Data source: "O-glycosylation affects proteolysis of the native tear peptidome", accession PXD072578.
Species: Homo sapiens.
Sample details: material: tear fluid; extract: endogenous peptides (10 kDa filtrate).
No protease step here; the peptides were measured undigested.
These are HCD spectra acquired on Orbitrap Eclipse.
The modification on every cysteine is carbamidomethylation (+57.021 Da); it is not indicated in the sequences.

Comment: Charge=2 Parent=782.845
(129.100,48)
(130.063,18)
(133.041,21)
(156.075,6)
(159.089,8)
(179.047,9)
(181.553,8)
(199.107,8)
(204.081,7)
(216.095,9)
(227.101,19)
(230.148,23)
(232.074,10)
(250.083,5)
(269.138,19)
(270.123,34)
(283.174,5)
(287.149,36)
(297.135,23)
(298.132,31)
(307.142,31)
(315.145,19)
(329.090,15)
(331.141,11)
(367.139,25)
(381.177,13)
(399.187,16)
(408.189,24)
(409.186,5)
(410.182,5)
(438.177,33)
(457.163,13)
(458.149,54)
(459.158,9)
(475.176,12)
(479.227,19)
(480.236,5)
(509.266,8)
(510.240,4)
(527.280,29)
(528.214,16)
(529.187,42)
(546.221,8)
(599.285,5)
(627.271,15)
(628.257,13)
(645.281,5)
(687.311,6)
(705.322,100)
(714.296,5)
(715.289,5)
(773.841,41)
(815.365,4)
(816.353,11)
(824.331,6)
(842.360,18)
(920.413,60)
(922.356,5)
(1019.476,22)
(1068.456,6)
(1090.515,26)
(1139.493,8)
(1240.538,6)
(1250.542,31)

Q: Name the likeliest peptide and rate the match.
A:
#1 QWCAVSQPEATKC (confidence 0.99)

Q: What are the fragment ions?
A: 179.05 is y1; 307.14 is y2; 408.19 is y3; 479.23 is y4; 705.32 is y6; 920.41 is y8; 1019.48 is y9; 510.24 is y9^2; 1090.52 is y10; 1250.54 is y11; 315.15 is b2; 475.18 is b3; 546.22 is b4; 645.28 is b5; 687.31 is y6-H2O; 815.37 is y7-H2O; 816.35 is y7-NH3; 297.14 is b2-H2O; 457.16 is b3-H2O; 458.15 is b3-NH3; 529.19 is b4-NH3; 627.27 is b5-H2O; 628.26 is b5-NH3; 714.30 is b6-H2O; 715.29 is b6-NH3; 842.36 is b7-H2O; 1068.46 is b9-H2O; 1139.49 is b10-H2O; 1240.54 is b11-H2O; 287.15 is a2; 773.84 is parent-H2O^2; 199.11 is internal PE-CO; 204.08 is internal CA-CO; 216.10 is internal SQ; 227.10 is internal PE; 230.15 is internal TK; 232.07 is internal CA; 331.14 is internal CAV; 399.19 is internal PEAT; 527.28 is internal PEATK; 133.04 is imm. C(cam); 159.09 is imm. W